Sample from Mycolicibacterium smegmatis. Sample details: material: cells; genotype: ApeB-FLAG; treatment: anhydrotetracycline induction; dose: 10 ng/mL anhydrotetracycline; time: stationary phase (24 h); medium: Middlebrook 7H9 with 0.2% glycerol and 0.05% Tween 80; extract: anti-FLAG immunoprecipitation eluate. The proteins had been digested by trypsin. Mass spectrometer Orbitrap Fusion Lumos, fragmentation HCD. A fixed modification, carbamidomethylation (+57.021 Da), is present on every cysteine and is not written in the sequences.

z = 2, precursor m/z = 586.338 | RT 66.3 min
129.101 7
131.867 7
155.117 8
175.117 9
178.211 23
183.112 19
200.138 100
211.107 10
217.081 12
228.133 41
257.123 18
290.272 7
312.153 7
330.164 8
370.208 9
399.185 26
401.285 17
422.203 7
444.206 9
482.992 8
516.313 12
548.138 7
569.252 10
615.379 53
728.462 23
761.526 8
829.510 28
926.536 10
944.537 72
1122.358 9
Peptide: NLDTIVDLLR, 0.99
Molecular formula: C51H90N14O17
Cleavages seen: 7 of 9
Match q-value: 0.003
Protein: Nitrilase/cyanide hydratase and apolipoprotein N-acyltransferase (MSMEG_3347, A0QXL6)
Residues: 19-28
Protein's organism: Mycolicibacterium smegmatis
Cleavage: one end was not made by the enzyme
Residues the ladder does not order: N1-L2
Peak identities: y1 = 175.12 | a2 = 200.14 | b2-NH3 = 211.11 | int DT = 217.08 | b2 = 228.13 | int LDT-H2O = 312.15 | int LDT = 330.16 | y3 = 401.29 | b4 = 444.21 | y4 = 516.31 | y5 = 615.38 | y6 = 728.46 | y7 = 829.51 | y8 = 944.54